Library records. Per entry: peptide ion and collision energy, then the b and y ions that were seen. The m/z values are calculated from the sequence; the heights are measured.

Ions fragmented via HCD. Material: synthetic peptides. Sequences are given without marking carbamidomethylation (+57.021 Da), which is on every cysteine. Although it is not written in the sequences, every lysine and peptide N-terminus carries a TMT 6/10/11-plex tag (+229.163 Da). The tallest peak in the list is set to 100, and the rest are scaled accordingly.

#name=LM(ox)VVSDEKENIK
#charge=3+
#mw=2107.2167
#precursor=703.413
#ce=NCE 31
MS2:
343.254,23.0 "b1";376.276,18.0 "y1";489.360,5.0 "y2";490.290,5.0 "b2";545.355,26.0 "y5++";589.358,5.0 "b3"
603.403,14.0 "y3";609.877,100.0 "y6++";667.390,7.0 "y7++";688.427,7.0 "b4";688.897,7.0 "b8++";710.906,12.0 "y8++"
732.445,9.0 "y4";753.418,10.0 "b9++";760.440,16.0 "y9++";809.974,14.0 "y10++";866.981,10.0 "b11++";883.492,16.0 "y11++"
890.485,29.0 "b6";1019.528,6.0 "b7";1420.805,2.0 "y8";1732.956,2.0 "b11"
//

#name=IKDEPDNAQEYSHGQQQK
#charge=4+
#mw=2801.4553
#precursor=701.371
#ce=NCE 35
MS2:
343.254,7.0 "b1";350.760,6.0 "b2++";376.276,50.0 "y1";408.273,80.0 "b3++";472.794,51.0 "b4++";477.770,32.0 "y6++"
504.334,34.0 "y2";521.286,10.0 "y7++";578.834,61.0 "b6++";602.817,5.0 "y8++";632.393,40.0 "y3";635.856,36.0 "b7++"
662.670,11.0 "b13+++";667.339,6.0 "y9++";671.374,28.0 "b8++";681.678,10.0 "b14+++";724.364,11.0 "b15+++";731.368,5.0 "y10++"
735.404,50.0 "b9++";760.451,28.0 "y4";766.886,5.0 "y11++";767.050,5.0 "b16+++";799.925,78.0 "b10++";815.539,8.0 "b3"
817.473,100.0 "y5";823.908,5.0 "y12++";881.457,31.0 "b11++";924.973,29.0 "b12++";929.948,11.0 "y14++";944.582,10.0 "b4"
954.532,19.0 "y6";994.469,5.0 "y15++";1041.564,16.0 "y7";1156.661,5.0 "b6";1333.670,5.0 "y9"
//

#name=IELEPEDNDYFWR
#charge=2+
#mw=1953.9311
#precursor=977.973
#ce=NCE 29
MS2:
175.119,18.0 "y1";343.254,34.0 "b1";361.198,4.0 "y2";472.297,45.0 "b2";508.267,4.0 "y3";585.381,28.0 "b3"
621.265,2.0 "y9++";671.330,71.0 "y4";714.424,100.0 "b4";786.357,2.0 "y5";811.476,2.0 "b5";900.400,49.0 "y6"
940.519,8.0 "b6";1015.427,8.0 "y7";1055.546,33.0 "b7";1169.589,2.0 "b8";1241.522,42.0 "y9";1284.616,26.0 "b9"
1370.565,8.0 "y10";1447.679,3.0 "b10";1483.649,8.0 "y11";1594.747,5.0 "b11";1612.691,7.0 "y12"
//

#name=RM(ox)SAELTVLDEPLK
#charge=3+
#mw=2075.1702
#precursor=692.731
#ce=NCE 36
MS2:
245.184,1.0 "y2++";293.710,23.0 "y3++";376.276,56.0 "y1";386.271,2.0 "b1";410.713,14.0 "b5++";467.255,11.0 "b6++"
472.287,2.0 "y6++";489.360,23.0 "y2";517.779,40.0 "b7++";521.821,3.0 "y7++";567.313,25.0 "b8++";586.413,100.0 "y3"
623.855,10.0 "b9++";681.368,39.0 "b10++";693.408,69.0 "y10++";715.455,28.0 "y4";728.927,2.0 "y11++";745.890,11.0 "b11++"
794.416,1.0 "b12++";820.418,4.0 "b5";830.482,41.0 "y5";933.503,4.0 "b6";943.566,25.0 "y6";1034.550,10.0 "b7"
1042.635,8.0 "y7";1133.619,7.0 "b8";1143.682,3.0 "y8";1246.703,2.0 "b9";1361.730,3.0 "b10";1490.772,2.0 "b11"
//

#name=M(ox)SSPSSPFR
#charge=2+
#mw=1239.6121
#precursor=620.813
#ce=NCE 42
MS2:
175.119,100.0 "y1";322.187,5.0 "y2";345.682,1.0 "y6++";377.206,9.0 "b1";419.240,32.0 "y3";464.238,5.0 "b2"
506.272,14.0 "y4";551.270,14.0 "b3";593.304,5.0 "y5";648.322,2.0 "b4";690.357,44.0 "y6";735.354,4.0 "b5"
777.389,58.0 "y7";822.386,7.0 "b6";864.421,54.0 "y8";919.439,7.0 "b7"
//

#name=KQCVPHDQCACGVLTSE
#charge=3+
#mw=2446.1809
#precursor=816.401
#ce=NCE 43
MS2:
148.060,33.0 "y1";235.092,40.0 "y2";294.218,4.0 "b1++";336.140,5.0 "y3";358.247,6.0 "b2++";438.262,58.0 "b3++"
487.797,100.0 "b4++";536.323,11.0 "b5++";587.428,16.0 "b1";604.852,36.0 "b6++";662.366,95.0 "b7++";715.487,8.0 "b2"
726.395,27.0 "b8++";806.410,9.0 "b9++";841.929,7.0 "b10++";875.517,17.0 "b3";921.944,2.0 "b11++";950.455,4.0 "b12++"
974.586,28.0 "b4";1208.697,2.0 "b6";1323.724,2.0 "b7"
//

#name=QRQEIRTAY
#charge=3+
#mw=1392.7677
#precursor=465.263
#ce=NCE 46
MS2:
182.081,57.0 "y1";253.118,10.0 "y2";257.669,27.0 "b2++";321.698,15.0 "b3++";354.166,4.0 "y3";358.229,56.0 "b1"
386.219,100.0 "b4++";442.761,24.0 "b5++";510.267,28.0 "y4";514.330,25.0 "b2";623.351,27.0 "y5";642.388,3.0 "b3"
752.394,12.0 "y6";771.431,9.0 "b4";880.452,8.0 "y7";884.515,9.0 "b5"
//